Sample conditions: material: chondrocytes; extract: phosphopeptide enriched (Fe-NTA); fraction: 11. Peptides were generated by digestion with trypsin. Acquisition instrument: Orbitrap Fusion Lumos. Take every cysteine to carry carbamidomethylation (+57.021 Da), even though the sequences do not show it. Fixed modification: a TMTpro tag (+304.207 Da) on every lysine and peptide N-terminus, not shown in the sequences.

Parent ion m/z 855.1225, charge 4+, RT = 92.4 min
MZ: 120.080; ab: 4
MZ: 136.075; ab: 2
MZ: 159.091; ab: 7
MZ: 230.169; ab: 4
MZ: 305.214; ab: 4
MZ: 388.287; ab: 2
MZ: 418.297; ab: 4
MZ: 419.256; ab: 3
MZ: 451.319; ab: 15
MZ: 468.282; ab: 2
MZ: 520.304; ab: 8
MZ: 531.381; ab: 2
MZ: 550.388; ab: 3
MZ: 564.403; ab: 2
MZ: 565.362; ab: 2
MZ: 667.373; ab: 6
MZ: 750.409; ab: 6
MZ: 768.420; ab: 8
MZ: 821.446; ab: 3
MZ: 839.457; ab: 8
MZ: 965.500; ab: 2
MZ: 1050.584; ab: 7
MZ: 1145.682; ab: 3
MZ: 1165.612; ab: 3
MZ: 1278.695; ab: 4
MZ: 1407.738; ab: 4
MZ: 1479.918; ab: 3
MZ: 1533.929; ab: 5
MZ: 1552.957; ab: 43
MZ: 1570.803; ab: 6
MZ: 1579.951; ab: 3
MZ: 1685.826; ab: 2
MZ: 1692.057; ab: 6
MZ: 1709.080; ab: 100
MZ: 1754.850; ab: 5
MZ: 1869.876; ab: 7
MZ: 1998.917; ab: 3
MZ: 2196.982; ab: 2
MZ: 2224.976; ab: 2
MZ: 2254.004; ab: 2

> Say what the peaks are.
451.319 is y1, 565.362 is y2, 468.282 is y5^2, 1050.584 is y6, 1165.612 is y7, 1278.695 is y8, 1407.738 is y9, 1570.803 is y10, 1685.826 is y11, 419.256 is b1, 520.304 is b2, 667.373 is b3, 768.420 is b4, 839.457 is b5, 1754.850 is y12-H3PO4, 1869.876 is y13-H3PO4, 1998.917 is y14-H3PO4, 750.409 is b4-H2O, 821.446 is b5-H2O, 120.080 is imm F, 136.075 is imm Y, 159.091 is imm W, 305.214 is whole tag

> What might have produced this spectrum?
NTFTAWS(ph)EEDS(ph)DYEIDDRDVNK
Confidence: very high

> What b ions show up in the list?
b1, b2, b3, b4 and b5.

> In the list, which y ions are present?
y1, y2, y5, y6, y7, y8, y9, y10 and y11.

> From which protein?
La-related protein 1 (Larp1, Q6ZQ58), residues 598 to 619.